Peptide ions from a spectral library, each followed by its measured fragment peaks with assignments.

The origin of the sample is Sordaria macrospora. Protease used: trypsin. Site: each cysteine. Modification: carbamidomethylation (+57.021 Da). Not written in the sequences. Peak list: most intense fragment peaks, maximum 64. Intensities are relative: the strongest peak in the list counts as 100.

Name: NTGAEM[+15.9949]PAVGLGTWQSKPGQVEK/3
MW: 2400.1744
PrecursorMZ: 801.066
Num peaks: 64
169.096 9 int PA
171.077 8
188.103 18 a2
198.087 8 b2-H2O
199.072 4 b2-NH3
216.097 46 b2
242.151 4
255.108 9 b3-H2O
258.110 6 int GAE
258.145 5 y2-H2O
259.077 5 int EM[+15.9949]-H2O
268.168 7 int PAV
273.119 18 b3
276.156 7 y2
277.085 16 int EM[+15.9949]
301.791 5
325.190 5 int PAVG
326.147 4 b4-H2O
333.216 7
344.154 9 b4
375.226 4 y3
377.219 4
387.203 7
405.145 6 int GAEM[+15.9949]
410.279 5
431.231 4
448.257 12
473.202 6 b5
476.248 23
544.315 5
561.335 11
589.333 18
602.226 5 b6-H2O
603.216 9 b6-NH3
657.357 82 y6
687.401 17
758.404 10
785.448 12 y7
807.438 5 y15 2+
807.934 11
867.495 7
872.484 33 y8
882.979 6 y17-NH3 2+
885.504 79
891.980 29
915.531 6
933.500 8
964.996 4 y18 2+
965.510 11
983.524 11 y9-NH3
1000.546 10 y9
1013.597 28
1030.025 5
1094.054 10
1125.605 8
1126.667 21
1186.620 22 y10
1197.719 11
1287.674 8 y11
1344.692 47 y12
1458.780 5
1514.786 64 y14
1763.948 11 y17-H2O
1781.950 100 y17
Certainty: 99%

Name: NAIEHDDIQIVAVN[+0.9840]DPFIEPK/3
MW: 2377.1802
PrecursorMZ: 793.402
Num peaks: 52
171.110 4
185.164 3 int IV-CO
186.087 4 b2
213.159 2 int IV
217.134 3 int PF-CO
226.154 2 y2-H2O
242.150 1 int IQ
244.165 13 y2
245.128 7 int PF
299.171 2 b3
355.197 11 y3-H2O
358.210 3 int PFI
373.210 4 y3
440.711 2
463.219 2
475.181 2 int N[+0.9840]DPF
486.293 1 y4
487.252 11 int PFIE
565.273 1 b5
588.266 3
602.286 1
609.261 1
610.250 2
687.335 2
717.306 7
730.411 51 y6
738.298 2
778.294 3 b7-NH3
795.325 17 b7
816.377 6 b15-NH3 2+
845.443 11 y7
851.391 5
852.384 1
880.414 3 a8
887.411 4
908.413 22 b8
925.433 2
960.467 39 y8
1018.449 1 b9-H2O
1019.435 6 b9-NH3
1036.469 100 b9
1038.456 4
1059.532 26 y9
1121.552 1 a10
1130.567 27 y10
1132.540 3 b10-NH3
1149.550 39 b10
1229.649 6 y11
1230.632 5
1248.622 2 b11
1249.607 4
1319.652 3 b12
Certainty: 99%